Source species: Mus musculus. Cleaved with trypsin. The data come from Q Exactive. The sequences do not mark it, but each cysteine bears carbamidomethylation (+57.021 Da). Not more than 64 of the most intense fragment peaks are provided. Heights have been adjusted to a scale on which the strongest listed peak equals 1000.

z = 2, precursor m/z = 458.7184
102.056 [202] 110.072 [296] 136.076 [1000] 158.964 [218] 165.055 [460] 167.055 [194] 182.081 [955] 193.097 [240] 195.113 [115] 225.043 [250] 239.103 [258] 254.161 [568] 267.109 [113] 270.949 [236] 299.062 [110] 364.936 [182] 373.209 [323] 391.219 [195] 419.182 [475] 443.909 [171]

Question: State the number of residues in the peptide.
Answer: Number of residues: 8.

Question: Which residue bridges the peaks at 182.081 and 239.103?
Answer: They sit 57.022 apart, and that matches glycine (G) (residue mass 57.021).

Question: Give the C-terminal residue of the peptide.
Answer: The residue is tyrosine (Y).

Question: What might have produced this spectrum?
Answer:
1. RPHETGGY - 0.90

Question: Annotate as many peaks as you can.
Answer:
| m/z | ion |
|---|---|
| 136.076 | Y immonium |
| 182.081 | y1 |
| 254.161 | b2 |
| 373.209 | b3-18 |
| 110.072 | H immonium |
| 239.103 | y2 |
| 102.056 | E immonium |
| 391.219 | b3 |
| 267.109 | internal HE |

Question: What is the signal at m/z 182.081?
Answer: m/z 182.081 represents y1, namely the last residue (Y), charge 1+.

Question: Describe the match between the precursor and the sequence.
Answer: Error in ppm: +2.6 (calculated m/z 458.7172).

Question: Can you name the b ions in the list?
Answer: b2 and b3.